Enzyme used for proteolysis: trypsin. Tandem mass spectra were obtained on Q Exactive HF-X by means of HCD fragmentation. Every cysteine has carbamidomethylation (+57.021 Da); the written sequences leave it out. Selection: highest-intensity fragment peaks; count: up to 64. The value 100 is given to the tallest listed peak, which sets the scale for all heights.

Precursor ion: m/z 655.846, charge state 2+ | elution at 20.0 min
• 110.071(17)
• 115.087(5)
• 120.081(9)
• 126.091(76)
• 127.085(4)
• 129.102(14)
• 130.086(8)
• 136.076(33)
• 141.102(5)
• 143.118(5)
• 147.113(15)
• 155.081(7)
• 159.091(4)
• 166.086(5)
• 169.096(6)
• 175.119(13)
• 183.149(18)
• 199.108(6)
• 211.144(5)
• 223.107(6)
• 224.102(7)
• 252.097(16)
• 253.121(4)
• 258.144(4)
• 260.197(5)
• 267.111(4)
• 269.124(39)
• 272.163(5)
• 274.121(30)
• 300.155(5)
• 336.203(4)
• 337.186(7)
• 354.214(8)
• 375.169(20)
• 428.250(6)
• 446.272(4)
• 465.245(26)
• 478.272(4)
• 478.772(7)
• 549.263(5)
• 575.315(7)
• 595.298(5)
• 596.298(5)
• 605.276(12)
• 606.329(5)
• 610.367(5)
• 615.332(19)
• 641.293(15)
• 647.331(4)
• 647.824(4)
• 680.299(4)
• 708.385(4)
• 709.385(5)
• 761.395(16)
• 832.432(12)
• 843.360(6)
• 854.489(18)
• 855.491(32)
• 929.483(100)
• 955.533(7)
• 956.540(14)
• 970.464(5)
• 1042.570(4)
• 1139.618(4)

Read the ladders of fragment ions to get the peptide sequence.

Precursor m/z = 655.846, charge = 2+, neutral mass = 1309.677 Da.

Take water plus a proton (19.018) as the start and read the y series from the C-terminus:
y1 175.119: +156.101 = R
y 446.272: +271.153 = an unread stretch
y 575.315: +129.043 = E
y 761.395: +186.080 = W
y 832.432: +71.037 = A
y 929.483: +97.051 = P
y 1042.570: +113.087 = L/I
y 1139.618: +97.048 = P
Final y -> MH+: 171.07 = a gap, perhaps G + N

Result: (171.07 Da)PLPAWE(271.153 Da)R, incomplete where a mass is shown. Any L could be I.

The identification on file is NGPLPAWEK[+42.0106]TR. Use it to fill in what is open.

Gap 171.07 -> NG (171.064)
Gap 271.153 -> K[+42.0106]T (271.153)
Its calculated mass is 1309.678 Da, and the precursor gives 1309.677.

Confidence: high, 99%
Interpreted peaks:
* 126.091 = immonium K(ac)-NH3
* 143.118 = immonium K(ac)
* 159.091 = immonium W
* 175.119 = y1
* 252.097 = b3-NH3
* 269.124 = b3
* 446.272 = y3
* 465.245 = y7(2+)
* 575.315 = y4
* 647.331 = precursor-NH3(2+)
* 761.395 = y5
* 832.432 = y6
* 929.483 = y7
* 1042.570 = y8
* 1139.618 = y9